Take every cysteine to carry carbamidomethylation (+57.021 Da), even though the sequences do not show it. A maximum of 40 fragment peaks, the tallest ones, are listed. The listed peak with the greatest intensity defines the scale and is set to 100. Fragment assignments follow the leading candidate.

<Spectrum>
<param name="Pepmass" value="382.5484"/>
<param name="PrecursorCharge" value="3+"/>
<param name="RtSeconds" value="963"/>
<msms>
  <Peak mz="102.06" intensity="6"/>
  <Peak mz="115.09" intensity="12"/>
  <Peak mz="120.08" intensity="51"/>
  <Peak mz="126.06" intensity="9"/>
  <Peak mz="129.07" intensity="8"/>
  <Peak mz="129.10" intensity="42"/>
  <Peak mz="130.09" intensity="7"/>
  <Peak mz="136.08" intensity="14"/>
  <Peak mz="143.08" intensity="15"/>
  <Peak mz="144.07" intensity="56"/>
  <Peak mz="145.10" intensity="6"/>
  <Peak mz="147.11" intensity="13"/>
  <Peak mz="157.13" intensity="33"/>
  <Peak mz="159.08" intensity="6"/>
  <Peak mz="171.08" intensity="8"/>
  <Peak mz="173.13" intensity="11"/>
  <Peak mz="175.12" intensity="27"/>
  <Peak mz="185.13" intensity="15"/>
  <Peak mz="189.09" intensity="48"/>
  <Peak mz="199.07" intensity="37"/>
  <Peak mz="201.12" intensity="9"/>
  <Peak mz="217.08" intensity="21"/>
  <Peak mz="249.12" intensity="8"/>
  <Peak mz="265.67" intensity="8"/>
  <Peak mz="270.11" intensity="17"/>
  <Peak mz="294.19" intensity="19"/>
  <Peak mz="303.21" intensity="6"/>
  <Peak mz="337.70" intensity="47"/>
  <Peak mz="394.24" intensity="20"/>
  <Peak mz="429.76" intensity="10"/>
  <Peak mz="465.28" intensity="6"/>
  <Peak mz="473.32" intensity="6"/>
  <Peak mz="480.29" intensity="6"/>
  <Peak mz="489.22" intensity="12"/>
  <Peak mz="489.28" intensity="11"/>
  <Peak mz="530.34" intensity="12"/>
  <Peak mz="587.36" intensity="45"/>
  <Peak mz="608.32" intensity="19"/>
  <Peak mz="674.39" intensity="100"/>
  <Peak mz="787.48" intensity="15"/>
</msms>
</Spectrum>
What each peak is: 175.12 is y1 +R; 303.21 is y2 +K; 473.32 is y4 +GI; 530.34 is y5 +G; 265.67 is y5^2+; 587.36 is y6 +G; 294.19 is y6^2+; 674.39 is y7 +S; 337.70 is y7^2+; 787.48 is y8 +L; 394.24 is y8^2+; 429.76 is y9^2+ +A; 465.28 is y10^2+ +A; 217.08 is b2 +DT; 199.07 is b2-H2O; 270.11 is b3-H2O; 189.09 is a2; 115.09 is int(AA-CO); 143.08 is int(AA); 157.13 is int(AL-CO); 173.13 is int(LS-CO); 185.13 is int(AL); 201.12 is int(LS)
Top candidate: DTAALSGGGIKR
P(correct): 99%
Modifications: none
Formula: C47H84N16O17
Calculated monoisotopic mass: 1144.6200 Da
Matched intensity: 66%
Cleavages seen: 9 of 11
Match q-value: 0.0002
Source protein: Sorting nexin-2 (LOC116297462, A0A6P8IA27)
Residues: 246-257

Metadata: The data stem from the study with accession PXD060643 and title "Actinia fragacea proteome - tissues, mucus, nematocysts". The sample was taken from Actinia fragacea. Conditions of this sample: extract: SDT buffer protein extract, trypsin digest. The protein sample was treated with trypsin for digestion. Run on Q Exactive HF, fragmented with HCD.